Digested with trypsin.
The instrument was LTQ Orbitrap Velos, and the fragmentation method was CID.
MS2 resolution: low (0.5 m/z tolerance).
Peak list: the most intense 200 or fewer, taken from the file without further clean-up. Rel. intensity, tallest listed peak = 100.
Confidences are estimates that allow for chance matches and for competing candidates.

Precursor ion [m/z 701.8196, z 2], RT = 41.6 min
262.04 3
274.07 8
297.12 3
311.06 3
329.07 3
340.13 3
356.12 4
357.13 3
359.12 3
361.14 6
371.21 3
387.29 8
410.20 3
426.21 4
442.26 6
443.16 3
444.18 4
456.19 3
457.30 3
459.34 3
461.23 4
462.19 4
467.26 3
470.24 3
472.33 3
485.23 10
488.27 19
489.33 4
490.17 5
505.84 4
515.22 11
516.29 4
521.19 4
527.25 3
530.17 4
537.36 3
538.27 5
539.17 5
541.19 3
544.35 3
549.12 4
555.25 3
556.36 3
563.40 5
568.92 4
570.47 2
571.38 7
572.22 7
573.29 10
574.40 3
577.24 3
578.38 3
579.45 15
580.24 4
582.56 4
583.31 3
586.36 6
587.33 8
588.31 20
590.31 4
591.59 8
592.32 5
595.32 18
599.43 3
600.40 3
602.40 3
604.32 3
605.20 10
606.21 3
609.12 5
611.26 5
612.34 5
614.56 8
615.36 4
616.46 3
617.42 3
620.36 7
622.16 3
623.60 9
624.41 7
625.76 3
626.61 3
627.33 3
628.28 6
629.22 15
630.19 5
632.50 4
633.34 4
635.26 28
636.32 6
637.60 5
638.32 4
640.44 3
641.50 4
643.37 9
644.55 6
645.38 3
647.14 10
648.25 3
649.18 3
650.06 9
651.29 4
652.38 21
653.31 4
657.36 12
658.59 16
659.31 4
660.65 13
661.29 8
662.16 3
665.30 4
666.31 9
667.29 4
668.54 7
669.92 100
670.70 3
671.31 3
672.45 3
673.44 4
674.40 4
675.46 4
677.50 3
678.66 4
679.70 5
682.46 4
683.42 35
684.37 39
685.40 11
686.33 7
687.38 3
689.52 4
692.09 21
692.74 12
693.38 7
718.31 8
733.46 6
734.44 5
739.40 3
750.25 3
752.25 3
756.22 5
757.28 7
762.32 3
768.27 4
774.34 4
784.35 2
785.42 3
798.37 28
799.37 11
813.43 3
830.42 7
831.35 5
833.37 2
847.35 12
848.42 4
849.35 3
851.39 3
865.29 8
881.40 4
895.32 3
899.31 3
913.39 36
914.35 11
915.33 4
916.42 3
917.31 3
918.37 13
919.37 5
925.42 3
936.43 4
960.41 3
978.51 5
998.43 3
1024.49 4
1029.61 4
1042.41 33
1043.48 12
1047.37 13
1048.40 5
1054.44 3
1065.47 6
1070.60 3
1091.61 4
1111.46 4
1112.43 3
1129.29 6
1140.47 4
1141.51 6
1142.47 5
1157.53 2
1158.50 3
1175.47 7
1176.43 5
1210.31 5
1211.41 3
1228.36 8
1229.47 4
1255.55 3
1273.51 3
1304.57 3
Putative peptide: VGGM(ox)EDYM(ox)TLVR
P(correct): 99%
Modified residues: oxidation on M4 and oxidation on M8
Monoisotopic mass: 1401.6268 Da
Error: -1.6 ppm
Explained intensity: 23%
Labelled peaks: 274.07 -> y2+; 387.29 -> y3+; 488.27 -> y4+; 635.26 -> y5+; 798.37 -> y6+; 913.39 -> y7+; 1042.41 -> y8+; 595.32 -> y9++; 652.38 -> y11++; 361.14 -> b4+; 490.17 -> b5+; 605.20 -> b6+; 768.27 -> b7+; 643.37 -> y11-H2O++; 750.25 -> b7-H2O+; 462.19 -> a5+; 692.74 -> parent-H2O++; 489.33 -> y4+ 13C; 606.21 -> b6+ 13C; 636.32 -> y5+ 13C; 799.37 -> y6+ 13C; 914.35 -> y7+ 13C; 1043.48 -> y8+ 13C